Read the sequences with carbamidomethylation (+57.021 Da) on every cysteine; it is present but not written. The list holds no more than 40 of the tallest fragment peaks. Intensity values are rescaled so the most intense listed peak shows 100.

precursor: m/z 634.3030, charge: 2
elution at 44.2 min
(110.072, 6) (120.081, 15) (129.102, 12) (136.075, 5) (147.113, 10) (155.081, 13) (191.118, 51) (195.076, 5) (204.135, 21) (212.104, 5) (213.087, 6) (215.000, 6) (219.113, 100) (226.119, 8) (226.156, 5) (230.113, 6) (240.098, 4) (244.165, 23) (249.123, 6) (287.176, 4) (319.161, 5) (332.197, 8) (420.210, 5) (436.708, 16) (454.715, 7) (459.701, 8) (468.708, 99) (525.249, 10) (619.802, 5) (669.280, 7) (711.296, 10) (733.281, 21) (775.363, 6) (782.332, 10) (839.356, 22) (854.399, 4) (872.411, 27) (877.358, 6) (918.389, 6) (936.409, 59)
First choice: AFLPGAGSM[Oxidation]TN[Deamidated]GK
Conf.: almost certain
Alternative assignments: none in contention
Modifications: oxidation on M9 and deamidation on N11
Formula: C54H86N14O19S
Calculated monoisotopic mass: 1266.5914 Da
Precursor error: +0.0 ppm
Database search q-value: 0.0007
Organism: Ectocarpus siliculosus
Precursor neutral mass: 1266.591 Da
Ions assigned:
120.081: imm(F)
129.102: y1-18
147.113: y1
155.081: int PG
191.118: a2
204.135: y2
219.113: b2
226.119: int PGA
319.161: y3
332.197: b3
420.210: y4
436.708: y10-64^2
459.701: y10-18^2
468.708: y10^2
525.249: y11^2
711.296: y7
775.363: y9-64
782.332: y8
839.356: y9
872.411: y10-64
936.409: y10

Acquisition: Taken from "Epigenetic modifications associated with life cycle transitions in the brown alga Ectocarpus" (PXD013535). Taxonomy: Ectocarpus siliculosus. Sample details: strain: Ec32; material: histones from isolated nuclei; extract: acid-extracted histones, SDS-PAGE gel band, protease digest. Proteins were digested with trypsin. Mass spectrometer: Q Exactive HF-X. Fragmentation method: HCD.